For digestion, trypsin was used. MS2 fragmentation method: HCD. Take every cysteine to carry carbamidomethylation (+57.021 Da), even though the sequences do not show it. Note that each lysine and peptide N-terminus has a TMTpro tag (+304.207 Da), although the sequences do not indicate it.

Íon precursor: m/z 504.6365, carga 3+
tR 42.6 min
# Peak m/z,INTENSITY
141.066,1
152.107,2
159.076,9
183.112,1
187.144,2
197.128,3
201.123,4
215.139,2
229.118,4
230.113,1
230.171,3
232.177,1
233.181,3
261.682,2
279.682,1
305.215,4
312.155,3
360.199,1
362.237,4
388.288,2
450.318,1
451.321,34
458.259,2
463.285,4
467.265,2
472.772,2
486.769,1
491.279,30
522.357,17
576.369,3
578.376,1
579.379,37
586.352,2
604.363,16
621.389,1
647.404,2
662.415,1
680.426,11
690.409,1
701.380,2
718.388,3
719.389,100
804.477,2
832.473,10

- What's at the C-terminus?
  Lysine (K)

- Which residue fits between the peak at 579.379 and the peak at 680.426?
  The match is threonine (T): gap 101.047, residue mass 101.048.

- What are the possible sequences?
  1. GELDLTGAK (confidence 99%)

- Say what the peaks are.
  719.389,b4
579.379,y3
451.321,y1
491.279,b2
522.357,y2
604.363,b3
680.426,y4
832.473,b5
159.076,internal TG
362.237,b1
305.215,tag ion
229.118,internal LD
201.123,internal LD-CO
463.285,a2
576.369,a3
197.128,internal LT-H2O
701.380,b4-H2O
804.477,a5
261.682,y2²⁺
586.352,b3-H2O
215.139,internal LT
187.144,internal LT-CO
141.066,internal TG-H2O
230.113,internal TGA
662.415,y4-H2O